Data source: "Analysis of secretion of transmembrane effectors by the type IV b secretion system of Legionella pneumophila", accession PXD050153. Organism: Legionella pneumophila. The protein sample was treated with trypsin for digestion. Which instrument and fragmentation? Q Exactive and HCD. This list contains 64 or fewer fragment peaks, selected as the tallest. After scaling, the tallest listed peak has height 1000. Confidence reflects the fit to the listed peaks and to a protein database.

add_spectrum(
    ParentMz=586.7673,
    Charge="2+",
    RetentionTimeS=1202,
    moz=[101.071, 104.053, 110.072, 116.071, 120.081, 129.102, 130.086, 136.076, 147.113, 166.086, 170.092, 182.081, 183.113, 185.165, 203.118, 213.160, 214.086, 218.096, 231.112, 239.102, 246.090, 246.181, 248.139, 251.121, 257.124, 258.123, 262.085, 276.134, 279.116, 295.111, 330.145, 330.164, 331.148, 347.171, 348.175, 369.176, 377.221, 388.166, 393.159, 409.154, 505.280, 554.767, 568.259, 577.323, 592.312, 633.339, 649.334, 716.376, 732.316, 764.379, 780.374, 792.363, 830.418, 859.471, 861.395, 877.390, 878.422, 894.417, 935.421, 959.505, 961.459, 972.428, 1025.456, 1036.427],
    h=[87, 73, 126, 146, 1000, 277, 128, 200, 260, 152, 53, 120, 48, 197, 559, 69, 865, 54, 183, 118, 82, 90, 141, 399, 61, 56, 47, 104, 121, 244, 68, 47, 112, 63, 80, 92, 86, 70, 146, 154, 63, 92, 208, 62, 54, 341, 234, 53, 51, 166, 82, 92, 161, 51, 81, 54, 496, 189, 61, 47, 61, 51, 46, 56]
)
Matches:
1. FM(+15.99)NMGAQMVK	more likely than not
2. FMNM(+15.99)GAQMVK	less likely
The doubt is over which residue is modified.
Annotation, taking the likeliest candidate:
immonium Q 101.07
immonium M 104.05
immonium F 120.08
y1-H2O 129.10
y1-NH3 130.09
y1 147.11
b2-CH4SO 231.11
y2 246.18
int. GAQ 257.12
b2 295.11
y3 377.22
int. MGAQ 388.17
b3 409.15
y4 505.28
precursor-CH4SO(2+) 554.77
y6 633.34
b7-CH4SO 732.32
y7 764.38
y8-NH3 861.40
y8 878.42
y9-CH4SO 961.46
y9 1025.46